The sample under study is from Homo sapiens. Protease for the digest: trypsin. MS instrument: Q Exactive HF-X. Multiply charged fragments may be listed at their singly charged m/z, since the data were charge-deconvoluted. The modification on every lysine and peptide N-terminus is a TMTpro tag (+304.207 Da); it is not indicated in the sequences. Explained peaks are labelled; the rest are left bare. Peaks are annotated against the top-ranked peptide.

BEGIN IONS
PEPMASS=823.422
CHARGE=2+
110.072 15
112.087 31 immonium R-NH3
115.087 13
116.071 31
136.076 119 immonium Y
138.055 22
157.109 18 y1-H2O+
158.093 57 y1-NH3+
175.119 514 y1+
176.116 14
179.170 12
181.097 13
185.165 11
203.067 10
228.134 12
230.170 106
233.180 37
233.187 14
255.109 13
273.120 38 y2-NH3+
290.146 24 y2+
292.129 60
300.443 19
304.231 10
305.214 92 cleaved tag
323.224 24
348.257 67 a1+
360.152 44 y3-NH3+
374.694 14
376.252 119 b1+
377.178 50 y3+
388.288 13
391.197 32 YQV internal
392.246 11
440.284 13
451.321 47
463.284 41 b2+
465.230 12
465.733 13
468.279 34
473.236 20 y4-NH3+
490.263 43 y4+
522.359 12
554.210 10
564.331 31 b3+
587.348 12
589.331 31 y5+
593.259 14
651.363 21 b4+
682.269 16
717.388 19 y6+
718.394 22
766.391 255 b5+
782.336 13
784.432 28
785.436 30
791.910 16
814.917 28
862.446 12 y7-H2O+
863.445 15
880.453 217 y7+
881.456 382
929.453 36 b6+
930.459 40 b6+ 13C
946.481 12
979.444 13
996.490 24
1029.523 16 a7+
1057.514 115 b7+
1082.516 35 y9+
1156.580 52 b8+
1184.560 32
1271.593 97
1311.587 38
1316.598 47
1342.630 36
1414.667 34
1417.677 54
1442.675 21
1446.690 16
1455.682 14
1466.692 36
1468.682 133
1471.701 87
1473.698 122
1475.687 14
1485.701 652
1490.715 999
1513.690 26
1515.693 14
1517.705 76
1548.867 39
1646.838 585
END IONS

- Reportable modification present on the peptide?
  No, there is none to report.

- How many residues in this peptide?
  Its length is 12 residues.

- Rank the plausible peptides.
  {"ASTSDYQVISDR": 0.99}

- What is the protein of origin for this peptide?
  Nucleoporin NUP35 (NUP35, Q8NFH5), residues 295 to 306.

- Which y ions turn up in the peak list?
  y1, y2, y3, y4, y5, y6, y7 and y9.